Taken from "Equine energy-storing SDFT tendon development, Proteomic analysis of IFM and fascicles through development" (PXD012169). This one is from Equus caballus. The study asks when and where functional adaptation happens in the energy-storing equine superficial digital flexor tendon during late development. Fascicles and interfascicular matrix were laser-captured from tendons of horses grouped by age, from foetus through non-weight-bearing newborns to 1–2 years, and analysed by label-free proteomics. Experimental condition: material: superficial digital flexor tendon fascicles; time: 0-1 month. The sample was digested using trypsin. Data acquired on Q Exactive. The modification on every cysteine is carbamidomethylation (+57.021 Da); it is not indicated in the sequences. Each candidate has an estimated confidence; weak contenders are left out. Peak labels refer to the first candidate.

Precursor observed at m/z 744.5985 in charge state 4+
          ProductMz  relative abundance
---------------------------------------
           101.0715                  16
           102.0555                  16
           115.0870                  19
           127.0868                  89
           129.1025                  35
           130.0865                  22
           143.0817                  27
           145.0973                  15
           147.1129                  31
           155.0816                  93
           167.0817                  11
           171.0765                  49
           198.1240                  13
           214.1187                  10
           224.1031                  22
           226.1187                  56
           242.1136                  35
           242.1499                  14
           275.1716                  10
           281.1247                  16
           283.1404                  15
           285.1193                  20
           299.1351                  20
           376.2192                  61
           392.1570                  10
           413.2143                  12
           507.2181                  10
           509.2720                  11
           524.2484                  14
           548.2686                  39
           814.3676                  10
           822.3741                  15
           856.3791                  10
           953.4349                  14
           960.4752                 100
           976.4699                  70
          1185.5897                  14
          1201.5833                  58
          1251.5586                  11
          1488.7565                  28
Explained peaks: 147.1129 [y1], 275.1716 [y3], 376.2192 [y4], 548.2686 [y6], 960.4752 [y10], 1201.5833 [y13], 155.0816 [b2], 242.1136 [b3], 299.1351 [b4], 524.2484 [b6], 822.3741 [b10], 129.1025 [y1-H2O], 130.0865 [y1-NH3], 224.1031 [b3-H2O], 281.1247 [b4-H2O], 507.2181 [b6-NH3], 127.0868 [a2], 214.1187 [a3], 143.0817 [int. GP[Oxidation]-CO], 171.0765 [int. GP[Oxidation]], 198.1240 [int. PQ-CO], 226.1187 [int. PQ], 283.1404 [int. GPQ], 285.1193 [int. P[Oxidation]GN], 413.2143 [int. P[Oxidation]GNK], 509.2720 [int. P[Oxidation]P[Oxidation]GPK], 101.0715 [imm. Q], 102.0555 [imm. E]
Best candidate: GPSGPQGPSGP[Oxidation]P[Oxidation]GPKGNSGEP[Oxidation]GAP[Oxidation]GNKGDTGAK, very weak, 20% or GPSGPQGPSGPP[Oxidation]GP[Oxidation]KGNSGEP[Oxidation]GAP[Oxidation]GNKGDTGAK, very weak, 20% or something unlisted, weak, 60%
Same sequence; the site is what is uncertain.